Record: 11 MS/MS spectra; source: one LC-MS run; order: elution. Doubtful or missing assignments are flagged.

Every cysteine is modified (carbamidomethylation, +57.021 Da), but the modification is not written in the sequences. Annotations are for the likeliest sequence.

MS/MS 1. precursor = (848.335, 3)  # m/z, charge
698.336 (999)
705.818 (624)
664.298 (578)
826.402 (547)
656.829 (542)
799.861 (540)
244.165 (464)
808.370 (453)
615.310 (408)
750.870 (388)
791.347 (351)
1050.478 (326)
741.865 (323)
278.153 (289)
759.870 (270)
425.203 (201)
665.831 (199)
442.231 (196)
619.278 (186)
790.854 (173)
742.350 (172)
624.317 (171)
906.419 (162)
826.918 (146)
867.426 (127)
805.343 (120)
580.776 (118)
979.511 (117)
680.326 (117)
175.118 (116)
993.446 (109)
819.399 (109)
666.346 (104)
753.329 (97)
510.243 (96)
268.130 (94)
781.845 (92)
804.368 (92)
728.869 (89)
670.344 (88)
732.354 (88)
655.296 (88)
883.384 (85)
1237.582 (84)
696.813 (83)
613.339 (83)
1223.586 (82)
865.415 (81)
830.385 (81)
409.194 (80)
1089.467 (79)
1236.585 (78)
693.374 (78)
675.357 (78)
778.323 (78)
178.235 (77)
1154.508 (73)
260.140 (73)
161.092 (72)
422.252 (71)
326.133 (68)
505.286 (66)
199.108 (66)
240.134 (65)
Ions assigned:
y1	175.118
b3-H3PO4	268.130
y6	619.278
y7	732.354
y8	819.399
y9	906.419
y10	993.446
y11	1050.478
y13	1236.585
y13 isotope	1237.582
Call: ST[+79.9663]PES[+79.9663]GESDKESVGSSSLGNEGSR (15%); else S[+79.9663]TPESGES[+79.9663]DKESVGSSSLGNEGSR (10%); else S[+79.9663]TPES[+79.9663]GESDKESVGSSSLGNEGSR (10%); else ST[+79.9663]PESGES[+79.9663]DKESVGSSSLGNEGSR (10%); else something else (55%)
The fragments leave the site open.

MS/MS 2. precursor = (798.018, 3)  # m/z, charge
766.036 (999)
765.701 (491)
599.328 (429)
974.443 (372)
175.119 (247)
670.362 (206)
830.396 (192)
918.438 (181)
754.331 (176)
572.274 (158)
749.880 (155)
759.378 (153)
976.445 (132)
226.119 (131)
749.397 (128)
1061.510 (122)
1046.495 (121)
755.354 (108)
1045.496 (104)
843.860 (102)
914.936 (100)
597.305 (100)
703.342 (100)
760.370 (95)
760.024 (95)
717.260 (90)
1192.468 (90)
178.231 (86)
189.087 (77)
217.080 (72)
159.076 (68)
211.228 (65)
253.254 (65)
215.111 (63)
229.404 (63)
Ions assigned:
y1	175.119
b2	189.087
y2-NH3	215.111
int(GPA)	226.119
y7	599.328
y8	670.362
y9	830.396
y11	974.443
y12	1045.496
y12 isotope	1046.495
Call: STAGS[+79.9663]PPAAAGSGTGPAGSCAPAAGAGR (75%); else STAGSPPAAAGS[+79.9663]GTGPAGSCAPAAGAGR (5%); else something else (20%)
The fragments leave the site open.

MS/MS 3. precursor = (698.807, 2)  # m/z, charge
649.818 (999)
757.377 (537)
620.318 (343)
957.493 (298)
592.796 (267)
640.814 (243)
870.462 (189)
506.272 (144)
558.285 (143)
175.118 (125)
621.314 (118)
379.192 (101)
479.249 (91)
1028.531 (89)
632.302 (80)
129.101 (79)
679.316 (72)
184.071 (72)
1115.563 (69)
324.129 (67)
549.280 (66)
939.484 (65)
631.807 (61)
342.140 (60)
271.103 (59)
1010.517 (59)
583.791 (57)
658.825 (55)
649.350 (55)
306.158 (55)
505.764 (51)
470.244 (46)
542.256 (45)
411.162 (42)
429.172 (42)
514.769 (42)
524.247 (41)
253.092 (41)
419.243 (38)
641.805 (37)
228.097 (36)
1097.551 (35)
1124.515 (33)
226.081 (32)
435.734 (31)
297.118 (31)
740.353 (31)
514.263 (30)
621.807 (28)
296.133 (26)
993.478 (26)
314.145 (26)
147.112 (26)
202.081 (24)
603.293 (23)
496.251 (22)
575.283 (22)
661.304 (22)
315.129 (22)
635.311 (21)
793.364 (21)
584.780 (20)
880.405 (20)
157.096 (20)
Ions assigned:
y1	175.118
b3-H3PO4	184.071
int(NS)	202.081
b4-H3PO4	271.103
y2	306.158
b5-H3PO4	342.140
y6^2	379.192
y3	419.243
b6-H3PO4	429.172
y7^2	435.734
y8-H2O^2	470.244
y8^2	479.249
y9-H2O^2	505.764
y4	506.272
y9^2	514.769
b7-H3PO4	542.256
y10-H2O^2	549.280
y10^2	558.285
y11-H3PO4^2	592.796
y5-NH3	603.293
y5	620.318
p-H3PO4^2	649.818
b8-H3PO4	679.316
y6-NH3	740.353
y6	757.377
b9-H3PO4	793.364
y7	870.462
y8-H2O	939.484
y8	957.493
b11-H3PO4	993.478
y9-H2O	1010.517
y9	1028.531
y10-H2O	1097.551
y10	1115.563
b12-H3PO4	1124.515
Call: GGS[+79.9663]SASLHNSLMR (60%); else GGSS[+79.9663]ASLHNSLMR (40%)
The fragments leave the site open.

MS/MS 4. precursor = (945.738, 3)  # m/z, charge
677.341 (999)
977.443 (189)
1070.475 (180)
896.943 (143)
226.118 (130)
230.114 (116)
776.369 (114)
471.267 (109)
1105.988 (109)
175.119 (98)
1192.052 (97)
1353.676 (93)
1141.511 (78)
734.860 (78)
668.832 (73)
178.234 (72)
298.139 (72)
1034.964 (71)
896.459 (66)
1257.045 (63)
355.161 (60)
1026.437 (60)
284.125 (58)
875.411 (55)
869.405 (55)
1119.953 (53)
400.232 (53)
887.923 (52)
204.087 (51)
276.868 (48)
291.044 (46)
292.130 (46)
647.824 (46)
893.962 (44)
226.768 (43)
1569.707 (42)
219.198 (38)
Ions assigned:
y1	175.119
b3	226.118
int(PAE)	298.139
b4	355.161
y4	400.232
y5	471.267
y12-NH3^2	668.832
y12^2	677.341
y13^2	734.860
y14-H3PO4^2	776.369
y16-H3PO4^2	869.405
y18-H3PO4^2	977.443
y18^2	1026.437
y19-H3PO4^2	1034.964
y20-H3PO4^2	1070.475
y21-H3PO4^2	1105.988
y22-H3PO4^2	1141.511
y12	1353.676
Call: GPAETAAADSEADT[+79.9663]DPEEERIEAGPAR (95%)

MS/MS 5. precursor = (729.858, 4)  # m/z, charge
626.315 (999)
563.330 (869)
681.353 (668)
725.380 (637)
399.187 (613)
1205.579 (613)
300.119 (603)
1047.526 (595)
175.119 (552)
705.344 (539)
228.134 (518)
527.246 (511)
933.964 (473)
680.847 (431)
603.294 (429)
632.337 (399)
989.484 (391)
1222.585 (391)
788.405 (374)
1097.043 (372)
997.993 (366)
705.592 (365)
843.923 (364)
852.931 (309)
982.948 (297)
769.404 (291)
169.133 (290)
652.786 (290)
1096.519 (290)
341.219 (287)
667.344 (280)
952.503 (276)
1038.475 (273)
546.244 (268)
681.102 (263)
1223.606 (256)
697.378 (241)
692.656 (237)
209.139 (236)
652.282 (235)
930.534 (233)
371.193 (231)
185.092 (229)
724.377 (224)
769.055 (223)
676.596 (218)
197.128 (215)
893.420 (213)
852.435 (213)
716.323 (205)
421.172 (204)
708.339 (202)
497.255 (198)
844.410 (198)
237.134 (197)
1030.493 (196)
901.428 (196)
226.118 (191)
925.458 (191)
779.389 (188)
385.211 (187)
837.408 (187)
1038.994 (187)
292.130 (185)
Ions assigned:
a2	169.133
y1	175.119
int(PS)	185.092
b2	197.128
int(VQ)	228.134
int(QY)	292.130
int(PSD)	300.119
a4	371.193
y6-H3PO4^2	385.211
b4	399.187
int(YQE)	421.172
y8-H3PO4^2	497.255
int(PSDVQ)	527.246
y8^2	546.244
y4	563.330
y10-H3PO4^2	603.294
b6	626.315
y10^2	652.282
y10^2 isotope	652.786
y11-H3PO4^2	667.344
y11^2	716.323
b7	725.380
y6-H3PO4	769.404
y13-H3PO4^2	788.405
y14-H3PO4^2	852.435
y14-H3PO4^2 isotope	852.931
y14^2	901.428
y15-H3PO4^2	933.964
b9	952.503
y15^2	982.948
y16-H3PO4^2	997.993
y16-NH3^2	1038.475
y17-H3PO4^2	1047.526
y17^2	1096.519
y10-H3PO4	1205.579
Call: VPSDVQVVQYQELKPDHSHS[+79.9663]PYKR (98%)

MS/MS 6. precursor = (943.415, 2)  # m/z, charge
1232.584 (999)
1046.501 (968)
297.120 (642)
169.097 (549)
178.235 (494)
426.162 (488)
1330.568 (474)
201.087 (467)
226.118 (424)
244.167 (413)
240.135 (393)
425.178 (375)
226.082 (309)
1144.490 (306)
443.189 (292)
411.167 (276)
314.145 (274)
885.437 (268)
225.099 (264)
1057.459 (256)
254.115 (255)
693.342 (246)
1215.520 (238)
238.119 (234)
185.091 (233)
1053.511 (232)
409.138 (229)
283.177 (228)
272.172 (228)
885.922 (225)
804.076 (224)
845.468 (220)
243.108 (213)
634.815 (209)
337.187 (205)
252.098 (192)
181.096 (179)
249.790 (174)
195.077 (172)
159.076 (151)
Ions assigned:
int(AE)	201.087
b2-H2O	225.099
b2-NH3	226.082
b2	243.108
y2	244.167
b3-NH3	297.120
b3	314.145
y3	411.167
b4-H2O	425.178
b4-NH3	426.162
b4	443.189
y10-H3PO4	1046.501
y9	1057.459
y10	1144.490
y11-H3PO4	1232.584
y11	1330.568
Call: QNAEIWSSTEETVS[+79.9663]PK (98%)

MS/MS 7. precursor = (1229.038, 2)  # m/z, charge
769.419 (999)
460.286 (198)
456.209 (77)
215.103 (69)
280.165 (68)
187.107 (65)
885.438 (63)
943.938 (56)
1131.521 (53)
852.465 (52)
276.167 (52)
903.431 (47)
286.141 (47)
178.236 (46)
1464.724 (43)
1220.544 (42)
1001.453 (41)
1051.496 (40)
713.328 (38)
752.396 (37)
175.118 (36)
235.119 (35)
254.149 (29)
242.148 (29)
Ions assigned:
y1	175.118
a2	187.107
b2	215.103
y2	276.167
b3	286.141
b5-H3PO4	456.209
y4	460.286
y7-NH3	752.396
y7	769.419
y8-H3PO4	852.465
y17-NH3^2	943.938
y9	1051.496
Call: DVATS[+79.9663]PISPTENNTT[+79.9663]PPDALTR (45%); else DVATSPIS[+79.9663]PTENNTT[+79.9663]PPDALTR (20%); else DVAT[+79.9663]SPISPTENNTT[+79.9663]PPDALTR (10%); else something else (25%)
The fragments leave the site open.

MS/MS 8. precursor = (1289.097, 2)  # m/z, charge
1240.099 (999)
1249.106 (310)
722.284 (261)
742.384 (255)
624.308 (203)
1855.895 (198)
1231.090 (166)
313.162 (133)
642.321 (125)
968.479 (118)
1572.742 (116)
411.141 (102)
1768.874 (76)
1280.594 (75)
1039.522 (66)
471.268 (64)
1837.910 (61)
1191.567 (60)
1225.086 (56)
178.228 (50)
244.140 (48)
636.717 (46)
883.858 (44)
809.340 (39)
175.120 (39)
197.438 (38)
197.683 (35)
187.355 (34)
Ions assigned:
y1	175.120
b2	244.140
b3-H3PO4	313.162
b3	411.141
y5	471.268
b6-H3PO4	624.308
b6	722.284
y8	742.384
y10	968.479
y11	1039.522
p-H3PO4^2	1240.099
p-NH3^2	1280.594
y16	1572.742
y18	1768.874
y19-H2O	1837.910
y19	1855.895
Call: SRS[+79.9663]PVDSPVPASMFAPEPSSPGAAR (85%); else something else (15%)

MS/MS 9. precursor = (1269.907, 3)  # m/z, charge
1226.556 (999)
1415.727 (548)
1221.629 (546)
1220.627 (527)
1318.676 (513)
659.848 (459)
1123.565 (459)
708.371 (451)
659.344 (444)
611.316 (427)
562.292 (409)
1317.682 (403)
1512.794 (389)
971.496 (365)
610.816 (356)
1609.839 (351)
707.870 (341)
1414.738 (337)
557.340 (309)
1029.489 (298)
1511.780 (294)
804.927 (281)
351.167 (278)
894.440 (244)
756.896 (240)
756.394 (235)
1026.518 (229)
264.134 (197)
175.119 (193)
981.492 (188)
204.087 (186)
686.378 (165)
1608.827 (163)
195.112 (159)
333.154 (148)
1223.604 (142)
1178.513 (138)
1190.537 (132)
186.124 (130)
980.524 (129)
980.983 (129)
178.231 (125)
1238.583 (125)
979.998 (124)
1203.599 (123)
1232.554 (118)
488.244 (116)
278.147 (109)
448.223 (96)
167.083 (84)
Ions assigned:
y1	175.119
y3-H2O^2	186.124
y5	557.340
y10^2	562.292
y11^2	610.816
y11^2 isotope	611.316
y12^2	659.344
y12^2 isotope	659.848
y6	686.378
y13^2	707.870
y13^2 isotope	708.371
y14^2	756.394
y14^2 isotope	756.896
y15^2	804.927
y19-H3PO4^2	979.998
y9	1026.518
y10	1123.565
y11-NH3	1203.599
y11	1220.627
y11 isotope	1221.629
y12	1317.682
y12 isotope	1318.676
y13	1414.738
y14	1511.780
y14 isotope	1512.794
y15	1608.827
Call: T[+79.9663]LGSQSFNTSDSTMLTPPSS[+79.9663]PPPPPPPNEEPATLR (15%); else TLGSQS[+79.9663]FNTSDSTMLTPPSS[+79.9663]PPPPPPPNEEPATLR (10%); else TLGS[+79.9663]QSFNTSDSTMLTPPSS[+79.9663]PPPPPPPNEEPATLR (10%); else TLGSQSFNTSDSTMLT[+79.9663]PPSS[+79.9663]PPPPPPPNEEPATLR (10%); else something else (55%)
The fragments leave the site open.

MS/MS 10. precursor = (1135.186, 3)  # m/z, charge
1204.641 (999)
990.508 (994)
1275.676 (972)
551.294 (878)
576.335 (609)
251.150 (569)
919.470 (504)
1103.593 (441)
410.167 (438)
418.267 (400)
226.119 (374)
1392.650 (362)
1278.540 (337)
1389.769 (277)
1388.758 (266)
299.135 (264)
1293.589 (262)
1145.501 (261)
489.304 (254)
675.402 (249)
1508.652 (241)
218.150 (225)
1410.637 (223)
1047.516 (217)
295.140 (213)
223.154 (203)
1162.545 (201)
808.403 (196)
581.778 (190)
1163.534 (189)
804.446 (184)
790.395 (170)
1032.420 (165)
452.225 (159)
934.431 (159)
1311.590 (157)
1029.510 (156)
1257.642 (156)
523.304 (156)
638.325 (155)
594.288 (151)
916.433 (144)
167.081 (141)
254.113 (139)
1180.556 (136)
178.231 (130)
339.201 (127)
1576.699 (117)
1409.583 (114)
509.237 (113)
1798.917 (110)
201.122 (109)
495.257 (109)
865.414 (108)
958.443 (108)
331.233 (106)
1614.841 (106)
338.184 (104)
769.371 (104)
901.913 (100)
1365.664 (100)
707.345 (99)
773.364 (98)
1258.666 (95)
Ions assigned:
y2-NH3	201.122
y2	218.150
a2	223.154
int(PQ)	226.119
b2	251.150
y3	331.233
b3	338.184
int(PQL)	339.201
y4	418.267
b4	452.225
y5	489.304
b5	551.294
y6	576.335
b6	638.325
y7	675.402
b7-H3PO4	707.345
y8	804.446
b8-H3PO4	808.403
b9-H3PO4	865.414
y9	919.470
y10	990.508
b10-H2O	1032.420
y11	1103.593
b11-H2O	1145.501
b12-H3PO4	1180.556
y12	1204.641
y13-NH3	1258.666
y13	1275.676
b12	1278.540
b13-H3PO4	1311.590
y14	1388.758
y14 isotope	1389.769
b13	1409.583
b14	1508.652
Call: HLSNVSS[+79.9663]TGSIDMVDS[+79.9663]PQLATLADEVSASLAK (50%); else HLSNVSST[+79.9663]GSIDMVDS[+79.9663]PQLATLADEVSASLAK (30%); else HLSNVSSTGS[+79.9663]IDMVDS[+79.9663]PQLATLADEVSASLAK (15%)
The fragments leave the site open.

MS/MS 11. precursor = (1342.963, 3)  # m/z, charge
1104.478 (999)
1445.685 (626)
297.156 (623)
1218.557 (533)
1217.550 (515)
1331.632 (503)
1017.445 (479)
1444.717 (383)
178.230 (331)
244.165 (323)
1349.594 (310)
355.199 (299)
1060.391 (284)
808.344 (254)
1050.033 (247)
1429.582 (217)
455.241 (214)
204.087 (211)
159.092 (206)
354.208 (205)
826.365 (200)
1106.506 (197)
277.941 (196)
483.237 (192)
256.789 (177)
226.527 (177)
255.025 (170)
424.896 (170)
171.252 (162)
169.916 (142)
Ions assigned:
imm. W	159.092
y2	244.165
int(PAQ)	297.156
y3-NH3	355.199
int(PAQW)	483.237
b15^2	808.344
b7	826.365
y9	1017.445
b9-H2O	1060.391
y10	1104.478
y11	1217.550
y11 isotope	1218.557
b13-H3PO4	1349.594
b13-H2O	1429.582
y13	1444.717
Call: TESIEEHAT[+79.9663]PNSAPAQWPGVSSLINLLSSAQDEDQPK (40%); else TES[+79.9663]IEEHATPNSAPAQWPGVSSLINLLSSAQDEDQPK (10%); else something else (50%)
The fragments leave the site open.

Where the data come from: The biological material was derived from Mus musculus. The protease here was trypsin. Mass spectrometer: Orbitrap Fusion Lumos. Fragmentation method: HCD.